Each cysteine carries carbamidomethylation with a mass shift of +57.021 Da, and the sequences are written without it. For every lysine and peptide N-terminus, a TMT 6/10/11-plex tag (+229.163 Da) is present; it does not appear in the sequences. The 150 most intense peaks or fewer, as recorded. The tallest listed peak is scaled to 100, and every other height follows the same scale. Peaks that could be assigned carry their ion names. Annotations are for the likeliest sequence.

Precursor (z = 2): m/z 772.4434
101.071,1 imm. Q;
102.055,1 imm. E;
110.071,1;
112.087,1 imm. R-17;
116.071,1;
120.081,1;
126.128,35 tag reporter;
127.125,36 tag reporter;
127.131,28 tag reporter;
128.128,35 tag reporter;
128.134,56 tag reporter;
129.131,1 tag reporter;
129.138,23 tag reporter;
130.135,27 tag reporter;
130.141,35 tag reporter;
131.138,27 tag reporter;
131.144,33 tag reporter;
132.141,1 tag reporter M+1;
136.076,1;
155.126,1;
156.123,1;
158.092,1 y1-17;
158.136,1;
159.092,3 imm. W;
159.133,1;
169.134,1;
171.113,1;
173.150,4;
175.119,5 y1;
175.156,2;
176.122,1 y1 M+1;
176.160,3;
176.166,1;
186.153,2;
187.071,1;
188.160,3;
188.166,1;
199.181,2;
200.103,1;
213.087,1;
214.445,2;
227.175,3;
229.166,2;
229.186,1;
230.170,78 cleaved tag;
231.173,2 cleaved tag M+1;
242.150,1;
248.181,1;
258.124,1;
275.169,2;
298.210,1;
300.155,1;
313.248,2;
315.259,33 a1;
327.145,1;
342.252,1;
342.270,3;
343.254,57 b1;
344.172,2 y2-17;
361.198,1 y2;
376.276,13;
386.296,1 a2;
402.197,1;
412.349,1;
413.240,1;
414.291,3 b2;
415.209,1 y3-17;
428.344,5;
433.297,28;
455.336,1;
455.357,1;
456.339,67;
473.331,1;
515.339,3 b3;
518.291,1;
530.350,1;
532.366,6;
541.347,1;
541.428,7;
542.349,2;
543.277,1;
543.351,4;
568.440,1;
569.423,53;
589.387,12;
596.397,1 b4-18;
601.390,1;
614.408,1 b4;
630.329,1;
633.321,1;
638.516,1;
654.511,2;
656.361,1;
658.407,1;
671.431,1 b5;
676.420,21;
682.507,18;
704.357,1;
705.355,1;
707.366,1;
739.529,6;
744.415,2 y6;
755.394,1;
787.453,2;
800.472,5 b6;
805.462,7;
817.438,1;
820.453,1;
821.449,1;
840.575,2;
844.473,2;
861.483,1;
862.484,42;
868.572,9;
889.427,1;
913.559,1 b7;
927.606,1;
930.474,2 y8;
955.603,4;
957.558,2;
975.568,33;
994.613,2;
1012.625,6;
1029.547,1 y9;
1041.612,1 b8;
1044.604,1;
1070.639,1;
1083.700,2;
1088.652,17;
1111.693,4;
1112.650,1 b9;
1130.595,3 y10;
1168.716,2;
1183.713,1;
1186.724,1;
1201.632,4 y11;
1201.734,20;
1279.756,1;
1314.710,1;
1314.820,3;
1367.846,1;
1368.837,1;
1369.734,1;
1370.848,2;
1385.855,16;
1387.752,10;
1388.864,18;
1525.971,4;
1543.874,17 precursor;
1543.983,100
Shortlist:
1) LATVGELQAAWR (confidence 99%)
Modifications: only the fixed ones
Chemical formula: C67[13C]4H115N18[15N]O19
Precursor mass error: +0.1 ppm
Share of listed intensity explained: 47%
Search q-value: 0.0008
Source protein: Versican core protein (VCAN, P13611)
Species: Homo sapiens

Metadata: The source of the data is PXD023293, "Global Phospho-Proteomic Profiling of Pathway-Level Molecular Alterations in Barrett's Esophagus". The sample was prepared from Homo sapiens. Conditions of this sample: material: esophageal biopsy; multiplexed: Barrett's esophagus, paired adjacent normal and non-Barrett's control biopsies. Protein digestion was performed with trypsin. Instrument | Q Exactive HF-X. Fragment peaks have been charge-reduced to 1+ wherever their charge could be determined.